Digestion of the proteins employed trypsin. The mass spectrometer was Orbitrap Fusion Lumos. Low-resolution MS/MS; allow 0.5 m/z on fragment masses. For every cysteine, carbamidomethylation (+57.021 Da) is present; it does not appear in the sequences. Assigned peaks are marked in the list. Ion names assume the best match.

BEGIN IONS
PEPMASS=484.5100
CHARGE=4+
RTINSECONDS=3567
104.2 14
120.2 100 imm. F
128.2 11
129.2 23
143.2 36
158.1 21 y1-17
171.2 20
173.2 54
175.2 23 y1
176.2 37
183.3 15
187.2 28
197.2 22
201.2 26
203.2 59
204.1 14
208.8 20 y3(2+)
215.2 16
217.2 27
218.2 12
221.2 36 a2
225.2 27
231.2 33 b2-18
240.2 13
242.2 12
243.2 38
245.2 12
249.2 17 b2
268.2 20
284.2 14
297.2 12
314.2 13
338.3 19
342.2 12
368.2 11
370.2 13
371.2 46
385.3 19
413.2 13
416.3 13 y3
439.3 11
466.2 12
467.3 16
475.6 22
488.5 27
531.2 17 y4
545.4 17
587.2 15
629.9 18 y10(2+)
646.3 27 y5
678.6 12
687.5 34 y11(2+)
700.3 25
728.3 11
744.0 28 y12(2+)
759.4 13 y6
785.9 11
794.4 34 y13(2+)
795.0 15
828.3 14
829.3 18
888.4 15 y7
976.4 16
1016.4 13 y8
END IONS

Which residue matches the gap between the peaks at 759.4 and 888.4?
That is a gap of 129.0, so it matches glutamate (E) (residue mass 129.0).

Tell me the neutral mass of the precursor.
1934.011 Da; that is (m/z − 1.00728) times 4.

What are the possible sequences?
FTVTLDNKQEIDDLKR
P(correct): 99%

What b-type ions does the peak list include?
b2.

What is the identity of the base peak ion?
That's imm. F at m/z 120.2, in other words the immonium ion of phenylalanine.

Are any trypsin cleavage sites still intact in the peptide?
2 left uncut: after K8 and K15.